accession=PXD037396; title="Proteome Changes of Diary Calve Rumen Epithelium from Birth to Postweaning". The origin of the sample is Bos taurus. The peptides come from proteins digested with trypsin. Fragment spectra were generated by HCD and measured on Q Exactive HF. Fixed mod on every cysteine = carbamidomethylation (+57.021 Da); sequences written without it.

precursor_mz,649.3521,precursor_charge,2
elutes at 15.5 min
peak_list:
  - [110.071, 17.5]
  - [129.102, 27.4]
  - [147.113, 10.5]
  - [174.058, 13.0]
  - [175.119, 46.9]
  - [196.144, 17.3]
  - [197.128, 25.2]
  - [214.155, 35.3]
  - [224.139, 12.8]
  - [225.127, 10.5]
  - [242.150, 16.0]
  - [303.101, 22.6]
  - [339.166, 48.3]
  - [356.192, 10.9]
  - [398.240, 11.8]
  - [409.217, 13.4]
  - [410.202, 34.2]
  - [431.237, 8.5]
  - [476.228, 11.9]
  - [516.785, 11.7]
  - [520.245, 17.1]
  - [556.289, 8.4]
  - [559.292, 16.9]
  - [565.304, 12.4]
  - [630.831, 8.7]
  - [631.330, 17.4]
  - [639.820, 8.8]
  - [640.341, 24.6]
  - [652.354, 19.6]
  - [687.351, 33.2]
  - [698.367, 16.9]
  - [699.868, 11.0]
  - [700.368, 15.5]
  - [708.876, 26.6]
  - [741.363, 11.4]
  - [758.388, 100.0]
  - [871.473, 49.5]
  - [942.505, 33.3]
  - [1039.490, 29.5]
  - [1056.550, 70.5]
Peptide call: QLNALAQQQQR (very high, 99%)
Modified residues: none
Calculated mass: 1296.6898 Da
Backbone bonds with an ion: 8 of 10
Protein: Envoplakin (EVPL, E1B9N6)
Protein positions: 238-248
Organism: Bos taurus
Precursor neutral mass: 1296.690 Da
Peak assignments:
175.119 y1
431.237 y3
559.292 y4
687.351 y5
758.388 y6
871.473 y7
942.505 y8
1056.550 y9
242.150 b2
356.192 b3
741.363 y6-NH3
224.139 b2-H2O
339.166 b3-NH3
409.217 b4-H2O
410.202 b4-NH3
214.155 a2
640.341 prec-H2O 2+